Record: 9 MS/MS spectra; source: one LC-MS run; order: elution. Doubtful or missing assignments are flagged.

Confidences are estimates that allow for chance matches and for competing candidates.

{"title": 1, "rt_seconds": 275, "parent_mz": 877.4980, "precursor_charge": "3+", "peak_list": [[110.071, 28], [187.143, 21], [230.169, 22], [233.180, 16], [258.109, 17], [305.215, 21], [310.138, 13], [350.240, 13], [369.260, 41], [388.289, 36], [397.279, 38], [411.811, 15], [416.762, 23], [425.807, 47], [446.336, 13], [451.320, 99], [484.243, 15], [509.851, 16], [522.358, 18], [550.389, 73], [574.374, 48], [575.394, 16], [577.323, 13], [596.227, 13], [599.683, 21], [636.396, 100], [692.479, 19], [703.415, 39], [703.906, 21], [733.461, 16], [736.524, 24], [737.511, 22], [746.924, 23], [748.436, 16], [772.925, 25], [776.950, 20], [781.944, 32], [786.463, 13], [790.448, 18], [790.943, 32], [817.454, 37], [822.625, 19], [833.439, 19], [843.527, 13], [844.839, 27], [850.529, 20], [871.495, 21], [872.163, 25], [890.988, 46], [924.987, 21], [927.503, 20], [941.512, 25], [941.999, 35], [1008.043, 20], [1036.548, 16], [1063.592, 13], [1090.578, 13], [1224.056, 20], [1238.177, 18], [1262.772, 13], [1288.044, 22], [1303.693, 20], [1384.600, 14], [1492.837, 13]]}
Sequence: [TMTpro]-K[TMTpro]LPAEN[Deamidated]GSSSAETLNAK[TMTpro]
Match confidence: 95%
Precursor error: -0.9 ppm
Explained peaks:
305.215 → intact tag
369.260 → b1++
416.762 → y5-H2O++
425.807 → b2++
451.320 → y1
509.851 → b4++
522.358 → y2
574.374 → b5++
636.396 → y3
703.906 → b8++
737.511 → b1
781.944 → b10-H2O++
790.943 → b10++
817.454 → b11-H2O++
850.529 → y5
871.495 → precursor-H2O+++
890.988 → b12++
941.512 → b13++
1090.578 → b16++
1262.772 → b6

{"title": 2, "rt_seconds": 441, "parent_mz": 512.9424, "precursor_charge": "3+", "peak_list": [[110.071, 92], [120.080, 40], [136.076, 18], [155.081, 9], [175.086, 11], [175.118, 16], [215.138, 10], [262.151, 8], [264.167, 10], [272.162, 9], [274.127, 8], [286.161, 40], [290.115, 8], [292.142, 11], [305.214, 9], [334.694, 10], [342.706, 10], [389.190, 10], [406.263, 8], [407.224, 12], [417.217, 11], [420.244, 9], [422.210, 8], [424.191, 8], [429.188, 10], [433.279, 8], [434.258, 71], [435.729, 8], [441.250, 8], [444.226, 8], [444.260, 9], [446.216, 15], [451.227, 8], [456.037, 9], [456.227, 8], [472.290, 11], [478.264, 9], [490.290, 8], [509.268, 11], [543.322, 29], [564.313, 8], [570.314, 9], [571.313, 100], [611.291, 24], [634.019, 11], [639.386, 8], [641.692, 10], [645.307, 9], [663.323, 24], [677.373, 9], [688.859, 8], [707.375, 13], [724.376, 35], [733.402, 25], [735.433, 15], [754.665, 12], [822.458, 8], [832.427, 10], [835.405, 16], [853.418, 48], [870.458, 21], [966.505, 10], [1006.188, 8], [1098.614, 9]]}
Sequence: [TMTpro]-EHLELFW[Oxidation]SR
Match confidence: 75%
Explained peaks:
110.071 → imm(H)
120.080 → imm(F)
175.118 → y1
262.151 → y2
286.161 → b2++
290.115 → internal W[Oxidation]S
305.214 → intact tag
342.706 → b3++
406.263 → a1
407.224 → b4++
434.258 → b1
446.216 → y3-H2O
543.322 → a2
571.313 → b2
611.291 → y4
724.376 → y5
835.405 → y6-H2O
853.418 → y6
966.505 → y7

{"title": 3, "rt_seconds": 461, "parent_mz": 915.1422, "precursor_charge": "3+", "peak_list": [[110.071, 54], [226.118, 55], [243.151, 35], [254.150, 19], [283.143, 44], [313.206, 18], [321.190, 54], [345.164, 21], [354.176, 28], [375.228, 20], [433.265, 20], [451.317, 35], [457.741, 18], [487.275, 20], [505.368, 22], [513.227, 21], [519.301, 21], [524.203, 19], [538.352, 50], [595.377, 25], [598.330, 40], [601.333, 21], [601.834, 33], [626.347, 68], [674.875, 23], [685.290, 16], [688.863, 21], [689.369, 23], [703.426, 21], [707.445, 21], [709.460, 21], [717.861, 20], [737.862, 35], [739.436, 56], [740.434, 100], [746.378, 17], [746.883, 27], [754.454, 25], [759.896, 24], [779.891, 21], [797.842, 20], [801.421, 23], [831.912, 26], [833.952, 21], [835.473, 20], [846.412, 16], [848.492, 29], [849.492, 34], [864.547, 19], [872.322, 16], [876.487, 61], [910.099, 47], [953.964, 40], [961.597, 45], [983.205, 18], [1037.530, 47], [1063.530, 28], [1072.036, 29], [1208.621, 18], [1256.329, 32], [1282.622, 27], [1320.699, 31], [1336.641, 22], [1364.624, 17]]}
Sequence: [TMTpro]-SAYLHPQQFDC[Carbamidomethyl]EPGVLGSK[TMTpro] picked at isotope +2
Match confidence: 90%
Explained peaks:
110.071 → imm(H)
254.150 → internal PGV
354.176 → internal PQQ
451.317 → y1
487.275 → b6++
538.352 → y2
595.377 → y3
626.347 → b3
688.863 → b9++
689.369 → b9++ isotope
737.862 → b10-NH3++
739.436 → b4
740.434 → b4 isotope
746.378 → b10++
746.883 → b10++ isotope
848.492 → a5
849.492 → a5 isotope
864.547 → y6
876.487 → b5
961.597 → y7

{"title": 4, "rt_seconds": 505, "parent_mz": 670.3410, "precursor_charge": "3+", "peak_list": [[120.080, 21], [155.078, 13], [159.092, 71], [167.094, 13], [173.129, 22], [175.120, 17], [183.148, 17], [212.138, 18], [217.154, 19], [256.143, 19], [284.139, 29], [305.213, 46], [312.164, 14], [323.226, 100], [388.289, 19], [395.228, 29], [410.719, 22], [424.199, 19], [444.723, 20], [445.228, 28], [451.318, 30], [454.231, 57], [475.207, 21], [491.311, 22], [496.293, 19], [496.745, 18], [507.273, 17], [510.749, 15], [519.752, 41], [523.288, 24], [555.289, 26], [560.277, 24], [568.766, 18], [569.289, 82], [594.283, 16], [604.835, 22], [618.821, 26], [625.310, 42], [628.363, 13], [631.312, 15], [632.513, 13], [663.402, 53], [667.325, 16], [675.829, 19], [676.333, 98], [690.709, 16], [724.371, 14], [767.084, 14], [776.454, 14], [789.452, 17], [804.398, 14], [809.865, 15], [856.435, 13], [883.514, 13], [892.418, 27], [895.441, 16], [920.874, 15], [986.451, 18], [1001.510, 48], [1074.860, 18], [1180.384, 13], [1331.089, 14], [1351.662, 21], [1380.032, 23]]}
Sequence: [TMTpro]-ASYGHSMVVDPWGTVV
Match confidence: 65%
Explained peaks:
159.092 → imm(W)
217.154 → y2
305.213 → intact tag
410.719 → b5++
445.228 → b6-H2O++
454.231 → b6++
510.749 → b7-H2O++
519.752 → b7++
560.277 → b8-H2O++
569.289 → b8++
618.821 → b9++
667.325 → b10-H2O++
676.333 → b10++
1351.662 → b10

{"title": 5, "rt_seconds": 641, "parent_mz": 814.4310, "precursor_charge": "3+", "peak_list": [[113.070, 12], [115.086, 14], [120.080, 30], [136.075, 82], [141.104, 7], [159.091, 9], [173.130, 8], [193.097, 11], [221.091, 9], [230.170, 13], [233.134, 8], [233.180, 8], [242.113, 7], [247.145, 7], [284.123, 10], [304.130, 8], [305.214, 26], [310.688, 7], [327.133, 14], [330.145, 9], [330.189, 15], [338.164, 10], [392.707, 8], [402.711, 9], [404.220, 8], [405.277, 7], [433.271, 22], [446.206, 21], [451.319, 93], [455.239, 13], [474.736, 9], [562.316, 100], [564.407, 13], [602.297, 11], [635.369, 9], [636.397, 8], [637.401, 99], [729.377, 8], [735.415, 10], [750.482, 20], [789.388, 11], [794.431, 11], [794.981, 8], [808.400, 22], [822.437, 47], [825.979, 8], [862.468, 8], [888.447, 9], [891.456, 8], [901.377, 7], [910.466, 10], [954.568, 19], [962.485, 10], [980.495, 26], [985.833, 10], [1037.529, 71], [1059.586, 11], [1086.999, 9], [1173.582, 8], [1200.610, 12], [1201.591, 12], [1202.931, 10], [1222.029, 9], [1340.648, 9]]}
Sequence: [TMTpro]-QEPYSAGYREGFLWK[TMTpro] picked at isotope +2
Match confidence: 90%
Explained peaks:
120.080 → imm(F)
136.075 → imm(Y)
159.091 → imm(W)
193.097 → internal GY-CO
221.091 → internal GY
305.214 → intact tag
310.688 → y2-NH3++
405.277 → a1
433.271 → b1
451.319 → y1
562.316 → b2
637.401 → y2
750.482 → y3
794.431 → a4
822.437 → b4
891.456 → b5-H2O
954.568 → y5
962.485 → b6-H2O
980.495 → b6
1037.529 → b7

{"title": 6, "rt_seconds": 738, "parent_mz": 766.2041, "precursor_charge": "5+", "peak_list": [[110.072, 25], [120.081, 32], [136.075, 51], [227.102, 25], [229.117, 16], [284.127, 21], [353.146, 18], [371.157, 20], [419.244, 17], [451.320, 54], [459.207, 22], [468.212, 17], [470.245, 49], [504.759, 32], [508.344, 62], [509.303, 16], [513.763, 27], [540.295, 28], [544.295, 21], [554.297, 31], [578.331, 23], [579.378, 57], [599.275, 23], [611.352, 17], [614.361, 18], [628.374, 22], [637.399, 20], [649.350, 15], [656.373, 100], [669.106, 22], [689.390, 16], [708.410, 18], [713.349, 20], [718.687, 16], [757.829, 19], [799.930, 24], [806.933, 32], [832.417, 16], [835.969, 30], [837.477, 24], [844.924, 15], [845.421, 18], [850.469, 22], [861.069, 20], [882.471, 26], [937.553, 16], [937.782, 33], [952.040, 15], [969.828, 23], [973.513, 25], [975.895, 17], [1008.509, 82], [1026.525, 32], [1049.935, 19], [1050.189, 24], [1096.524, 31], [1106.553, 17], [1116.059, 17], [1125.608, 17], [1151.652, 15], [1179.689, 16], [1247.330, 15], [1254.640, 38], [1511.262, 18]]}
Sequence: [TMTpro]-FSAVQVLEHPWVNDDGLPENEHQLSVAGK[TMTpro] picked at isotope +3
Match confidence: 60%
Explained peaks:
110.072 → imm(H)
120.081 → imm(F)
451.320 → y1
508.344 → y2
579.378 → y3
799.930 → b11++
806.933 → y12++
837.477 → b5

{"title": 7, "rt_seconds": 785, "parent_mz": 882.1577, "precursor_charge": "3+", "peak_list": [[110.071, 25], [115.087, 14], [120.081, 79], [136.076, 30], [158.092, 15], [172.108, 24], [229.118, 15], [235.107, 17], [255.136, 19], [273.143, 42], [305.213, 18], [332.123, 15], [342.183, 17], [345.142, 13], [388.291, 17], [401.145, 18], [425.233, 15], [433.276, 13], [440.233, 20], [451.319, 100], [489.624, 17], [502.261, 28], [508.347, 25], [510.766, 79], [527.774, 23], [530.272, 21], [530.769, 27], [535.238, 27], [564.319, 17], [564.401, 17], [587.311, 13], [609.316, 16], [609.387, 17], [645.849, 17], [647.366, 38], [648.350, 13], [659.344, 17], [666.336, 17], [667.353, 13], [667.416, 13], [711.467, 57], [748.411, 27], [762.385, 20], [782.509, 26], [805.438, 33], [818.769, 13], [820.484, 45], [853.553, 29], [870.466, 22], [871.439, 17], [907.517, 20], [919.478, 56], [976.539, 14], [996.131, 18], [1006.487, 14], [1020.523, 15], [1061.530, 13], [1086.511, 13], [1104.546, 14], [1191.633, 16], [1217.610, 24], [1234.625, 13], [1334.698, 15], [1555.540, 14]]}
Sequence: [TMTpro]-QVDTGN[Deamidated]TGRVLASDAAAFLK[TMTpro] picked at isotope +1
Match confidence: 85%
Explained peaks:
120.081 → imm(F)
305.213 → intact tag
345.142 → internal ASDA
433.276 → b1
451.319 → y1
564.401 → y2
609.316 → b9-NH3++
647.366 → b3
667.353 → b10++
711.467 → y3
748.411 → b4
782.509 → y4
805.438 → b5
853.553 → y5
1217.610 → b9-NH3
1234.625 → b9

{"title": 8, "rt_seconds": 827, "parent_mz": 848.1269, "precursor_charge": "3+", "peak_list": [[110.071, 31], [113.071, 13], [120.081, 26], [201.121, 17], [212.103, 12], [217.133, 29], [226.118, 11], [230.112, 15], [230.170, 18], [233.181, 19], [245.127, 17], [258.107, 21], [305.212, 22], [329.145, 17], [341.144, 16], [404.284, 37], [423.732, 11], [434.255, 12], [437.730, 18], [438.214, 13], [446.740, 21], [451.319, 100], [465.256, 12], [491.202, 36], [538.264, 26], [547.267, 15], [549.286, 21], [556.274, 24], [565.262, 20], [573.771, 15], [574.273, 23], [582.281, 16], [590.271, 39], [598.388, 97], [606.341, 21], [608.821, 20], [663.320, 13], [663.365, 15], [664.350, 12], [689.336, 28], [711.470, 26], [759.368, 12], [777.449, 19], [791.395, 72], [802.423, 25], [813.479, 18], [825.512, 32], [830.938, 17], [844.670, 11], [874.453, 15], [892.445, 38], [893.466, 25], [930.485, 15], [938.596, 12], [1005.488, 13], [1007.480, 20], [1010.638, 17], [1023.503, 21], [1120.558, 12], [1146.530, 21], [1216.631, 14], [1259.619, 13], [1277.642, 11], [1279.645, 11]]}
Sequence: [TMTpro]-EDNQTNR[Deamidated]LQEALNLFK[TMTpro]
Match confidence: 50%
Lower-ranked matches: [TMTpro]-EDNQTN[Deamidated]RLQEALNLFK[TMTpro] (confidence 45%)
Explained peaks for the leading candidate:
120.081 → imm(F)
305.212 → intact tag
329.145 → internal QEA
434.255 → b1
451.319 → y1
549.286 → b2
573.771 → b7-NH3++
582.281 → b7++
598.388 → y2
663.320 → b3
711.470 → y3
825.512 → y4
938.596 → y5
1146.530 → b7-NH3
1259.619 → b8-NH3

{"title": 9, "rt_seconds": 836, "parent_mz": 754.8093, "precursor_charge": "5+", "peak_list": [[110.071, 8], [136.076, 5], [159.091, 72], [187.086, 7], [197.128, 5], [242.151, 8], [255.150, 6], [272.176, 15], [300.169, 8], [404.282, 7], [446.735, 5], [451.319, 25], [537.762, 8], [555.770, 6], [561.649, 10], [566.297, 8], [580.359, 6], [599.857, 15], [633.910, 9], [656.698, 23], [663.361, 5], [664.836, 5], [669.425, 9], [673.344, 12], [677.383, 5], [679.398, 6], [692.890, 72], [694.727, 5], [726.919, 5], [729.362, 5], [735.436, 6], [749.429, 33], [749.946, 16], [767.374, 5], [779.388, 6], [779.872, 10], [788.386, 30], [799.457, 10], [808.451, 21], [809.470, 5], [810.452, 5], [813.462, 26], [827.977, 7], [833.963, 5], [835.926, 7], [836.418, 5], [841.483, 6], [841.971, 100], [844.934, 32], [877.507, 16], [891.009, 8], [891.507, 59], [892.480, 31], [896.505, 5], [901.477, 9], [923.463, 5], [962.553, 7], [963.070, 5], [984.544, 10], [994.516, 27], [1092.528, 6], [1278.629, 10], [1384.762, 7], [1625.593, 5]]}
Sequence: [TMTpro]-VVVRPVEDGEIQGVWLLTEVDHWNNEK[TMTpro] picked at isotope +1
Match confidence: 99%
Explained peaks:
110.071 → imm(H)
159.091 → imm(W)
197.128 → internal PV
242.151 → internal IQ
272.176 → internal WL-CO
300.169 → internal WL
404.282 → b1
451.319 → y1
566.297 → y6++
580.359 → y2
599.857 → b8++
664.836 → y8-NH3++
673.344 → y8++
677.383 → y3-NH3
692.890 → b10++
749.429 → b11++
779.388 → y10-H2O++
779.872 → y10-NH3++
788.386 → y10++
808.451 → y4
813.462 → b12++
835.926 → y11-H2O++
836.418 → y11-NH3++
841.971 → b13++
844.934 → y11++
891.507 → b14++
901.477 → y12++
984.544 → b15++
994.516 → y5
1384.762 → b10

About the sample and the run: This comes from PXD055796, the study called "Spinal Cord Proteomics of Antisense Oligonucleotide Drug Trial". The biological source of the sample is Homo sapiens. Sample details: run type: fraction series; material: spinal cord tissue; extract: high-pH reversed-phase peptide fraction; fraction: 87. Digestion of the proteins employed trypsin. Note that the data were acquired on Orbitrap Astral with HCD fragmentation.